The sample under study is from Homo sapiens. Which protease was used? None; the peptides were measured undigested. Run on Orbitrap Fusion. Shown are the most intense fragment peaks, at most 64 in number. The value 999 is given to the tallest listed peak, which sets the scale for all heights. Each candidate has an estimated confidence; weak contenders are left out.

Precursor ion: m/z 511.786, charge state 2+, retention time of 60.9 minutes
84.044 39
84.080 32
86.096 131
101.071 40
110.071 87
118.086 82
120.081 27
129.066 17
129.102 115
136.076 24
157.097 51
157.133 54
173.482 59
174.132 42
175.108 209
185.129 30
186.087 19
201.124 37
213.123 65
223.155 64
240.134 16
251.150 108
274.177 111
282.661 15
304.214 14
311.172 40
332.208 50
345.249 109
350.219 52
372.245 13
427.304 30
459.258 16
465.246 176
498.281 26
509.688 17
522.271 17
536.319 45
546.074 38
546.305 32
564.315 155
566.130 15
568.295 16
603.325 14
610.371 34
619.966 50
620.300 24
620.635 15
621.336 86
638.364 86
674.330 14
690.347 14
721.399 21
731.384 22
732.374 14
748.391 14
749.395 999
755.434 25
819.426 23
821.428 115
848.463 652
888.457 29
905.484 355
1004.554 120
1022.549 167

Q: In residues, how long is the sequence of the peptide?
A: 10 residues.

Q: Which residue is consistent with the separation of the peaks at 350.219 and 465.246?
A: Gap: 115.027 | Match: aspartate (D) | Residue mass: 115.027

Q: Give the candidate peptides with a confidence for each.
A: HLVDVGQVGV
Assignment confidence: 99%
Other candidates: none close

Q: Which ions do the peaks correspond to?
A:
  84.044 immonium Q-17
  86.096 immonium L/I
  101.071 immonium Q
  110.071 immonium H
  118.086 y1
  157.097 y2-18
  175.108 y2
  186.087 int GQ
  223.155 a2
  251.150 b2
  274.177 y3
  282.661 b5^2+
  311.172 b6^2+
  332.208 b3-18
  350.219 b3
  459.258 y5
  465.246 b4
  536.319 a5
  546.305 b5-18
  564.315 b5
  603.325 b6-18
  621.336 b6
  721.399 a7
  731.384 b7-18
  732.374 b7-17
  749.395 b7
  848.463 b8
  888.457 b9-17
  905.484 b9

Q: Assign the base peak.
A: Assignment for m/z 749.395: b7, i.e. the first 7 residues (HLVDVGQ), charge 1+.

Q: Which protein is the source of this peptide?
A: Methylmalonate-semialdehyde/malonate-semialdehyde dehydrogenase [acylating], mitochondrial (ALDH6A1, Q02252), residues 462 to 471.